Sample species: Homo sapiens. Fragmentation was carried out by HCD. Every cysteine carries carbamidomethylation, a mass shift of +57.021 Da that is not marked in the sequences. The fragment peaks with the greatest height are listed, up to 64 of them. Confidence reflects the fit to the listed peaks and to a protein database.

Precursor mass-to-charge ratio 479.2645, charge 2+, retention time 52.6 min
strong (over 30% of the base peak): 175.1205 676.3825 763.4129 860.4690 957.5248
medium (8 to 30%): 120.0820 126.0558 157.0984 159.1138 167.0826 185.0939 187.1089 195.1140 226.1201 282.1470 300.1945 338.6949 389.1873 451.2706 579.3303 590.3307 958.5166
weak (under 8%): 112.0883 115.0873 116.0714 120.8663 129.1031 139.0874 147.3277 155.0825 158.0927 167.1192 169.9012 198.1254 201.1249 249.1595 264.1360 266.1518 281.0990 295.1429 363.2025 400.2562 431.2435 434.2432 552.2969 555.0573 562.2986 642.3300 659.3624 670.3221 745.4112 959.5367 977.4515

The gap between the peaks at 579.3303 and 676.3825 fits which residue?
The difference is 97.0522, which corresponds to proline (P), residue mass 97.0528.

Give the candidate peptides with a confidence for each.
PPSPQYIR (confidence 99%)

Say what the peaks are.
imm(R-NH3) = 112.0883, internal PS-CO = 157.0984, y1-NH3 = 158.0927, internal PS-H2O = 167.0826, a2 = 167.1192, y1 = 175.1205, internal PS = 185.0939, b2 = 195.1140, internal PQ-CO = 198.1254, internal PQ = 226.1201, b3-H2O = 264.1360, b3 = 282.1470, y5 2+ = 338.6949, internal PQY = 389.1873, y3-NH3 = 434.2432, y3 = 451.2706, y4-NH3 = 562.2986, y4 = 579.3303, a6 = 642.3300, y5-NH3 = 659.3624, b6 = 670.3221, y5 = 676.3825, y6-H2O = 745.4112, y6 = 763.4129, y7 = 860.4690, p = 957.5248

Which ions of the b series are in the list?
b2, b3 and b6.

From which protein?
Acetyl-coenzyme A thioesterase (ACOT12, Q8WYK0), residues 480 to 487.

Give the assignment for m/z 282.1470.
The peak at m/z 282.1470 is assigned to b3, which represents the first 3 residues (PPS), charge 1+.

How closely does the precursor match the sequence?
Using the theoretical m/z of 479.2613, one obtains an error of +6.8 ppm.